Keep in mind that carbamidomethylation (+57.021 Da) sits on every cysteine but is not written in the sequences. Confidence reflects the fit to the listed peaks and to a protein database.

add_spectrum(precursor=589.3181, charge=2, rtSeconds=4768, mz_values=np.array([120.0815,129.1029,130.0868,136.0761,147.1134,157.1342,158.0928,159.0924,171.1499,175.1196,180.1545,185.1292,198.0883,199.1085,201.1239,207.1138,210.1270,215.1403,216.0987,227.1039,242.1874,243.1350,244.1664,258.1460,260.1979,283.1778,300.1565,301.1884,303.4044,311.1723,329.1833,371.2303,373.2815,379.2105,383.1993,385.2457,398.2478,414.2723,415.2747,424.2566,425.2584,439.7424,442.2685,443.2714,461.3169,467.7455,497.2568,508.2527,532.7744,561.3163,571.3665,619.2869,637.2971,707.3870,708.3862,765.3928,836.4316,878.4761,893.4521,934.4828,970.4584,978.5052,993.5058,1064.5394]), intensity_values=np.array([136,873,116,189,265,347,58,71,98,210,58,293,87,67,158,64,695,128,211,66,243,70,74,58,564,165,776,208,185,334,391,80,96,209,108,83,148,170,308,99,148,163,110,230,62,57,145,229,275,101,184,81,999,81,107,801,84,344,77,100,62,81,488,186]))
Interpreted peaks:
mz,ion
175.1196,y1
379.2105,y3
508.2527,y4
637.2971,y5
765.3928,y6
383.1993,y6++
878.4761,y7
439.7424,y7++
993.5058,y8
497.2568,y8++
1064.5394,y9
532.7744,y9++
185.1292,b2
300.1565,b3
158.0928,y1-NH3
619.2869,y5-H2O
157.1342,a2
242.1874,int. LK
258.1460,int. KE
371.2303,int. LKE
120.0815,immonium F
Best match: IADLKEEFGR
Chance of being right: 99%
PTMs: none; Chemical formula: C52H84N14O17; Precursor mass error: +6.6 ppm; Bonds covered: 8 of 9; Source protein: Small ribosomal subunit protein bS6m (mRpS6, Q9VZD5); Position in protein: 75-84; Residues the ladder does not order: F8-G9

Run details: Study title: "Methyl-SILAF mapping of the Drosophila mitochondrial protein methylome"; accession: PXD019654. The sample comes from Drosophila melanogaster. Digestion was done with trypsin. Fragmentation used: HCD.